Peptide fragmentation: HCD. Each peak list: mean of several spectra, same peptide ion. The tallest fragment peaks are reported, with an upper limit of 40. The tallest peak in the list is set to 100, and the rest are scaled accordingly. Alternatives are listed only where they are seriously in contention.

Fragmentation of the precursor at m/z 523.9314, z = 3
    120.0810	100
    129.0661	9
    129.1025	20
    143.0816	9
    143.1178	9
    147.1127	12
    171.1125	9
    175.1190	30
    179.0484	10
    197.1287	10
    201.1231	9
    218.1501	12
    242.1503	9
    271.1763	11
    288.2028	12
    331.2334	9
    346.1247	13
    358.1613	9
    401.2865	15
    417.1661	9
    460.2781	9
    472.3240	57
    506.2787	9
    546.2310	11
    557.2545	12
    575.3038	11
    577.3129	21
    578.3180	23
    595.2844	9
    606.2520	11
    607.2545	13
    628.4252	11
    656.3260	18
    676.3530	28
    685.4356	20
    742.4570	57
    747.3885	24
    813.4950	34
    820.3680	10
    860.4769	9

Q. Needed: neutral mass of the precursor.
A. Using (m/z − 1.00728) × 3, the mass is 1568.772 Da.

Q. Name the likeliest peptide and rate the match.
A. EGFFTQLATDELAK
Chance of being right: 0.99
Competing matches: none in contention

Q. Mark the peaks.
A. 120.0810 -> Imm-F; 129.1025 -> y(1)-18; 147.1127 -> y(1); 201.1231 -> y(2)-17; 218.1501 -> y(2); 331.2334 -> y(3); 346.1247 -> internal TDE; 358.1613 -> internal DEL; 417.1661 -> internal ATDE; 460.2781 -> y(4); 575.3038 -> y(5); 676.3530 -> y(6); 747.3885 -> y(7); 860.4769 -> y(8)

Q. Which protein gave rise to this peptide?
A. Iron-sulfur cluster assembly protein SufB (sufB, P77522), residues 23 to 36.